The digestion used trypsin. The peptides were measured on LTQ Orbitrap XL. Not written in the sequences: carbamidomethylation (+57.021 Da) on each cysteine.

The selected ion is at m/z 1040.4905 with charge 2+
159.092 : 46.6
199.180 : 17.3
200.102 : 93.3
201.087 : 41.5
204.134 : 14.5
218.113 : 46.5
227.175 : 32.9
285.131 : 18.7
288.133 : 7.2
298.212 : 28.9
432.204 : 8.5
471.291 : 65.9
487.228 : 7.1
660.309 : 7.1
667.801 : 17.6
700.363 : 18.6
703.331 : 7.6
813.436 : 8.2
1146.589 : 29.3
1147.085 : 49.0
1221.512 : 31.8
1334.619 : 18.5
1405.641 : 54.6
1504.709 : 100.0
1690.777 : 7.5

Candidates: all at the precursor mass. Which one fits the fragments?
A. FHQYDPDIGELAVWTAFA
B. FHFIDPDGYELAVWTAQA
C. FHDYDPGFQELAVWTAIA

B, sequence FHFIDPDGYELAVWTAQA.

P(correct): 99%
What each peak is:
m/z 159.092: W immonium
m/z 200.102: y2-H2O
m/z 201.087: y2-NH3
m/z 218.113: y2
m/z 285.131: b2
m/z 288.133: internal-WT
m/z 432.204: b3
m/z 487.228: internal-WTAQ
m/z 660.309: b5
m/z 667.801: b11++
m/z 703.331: b12++
m/z 1221.512: b10
m/z 1334.619: b11
m/z 1405.641: b12
m/z 1504.709: b13
m/z 1690.777: b14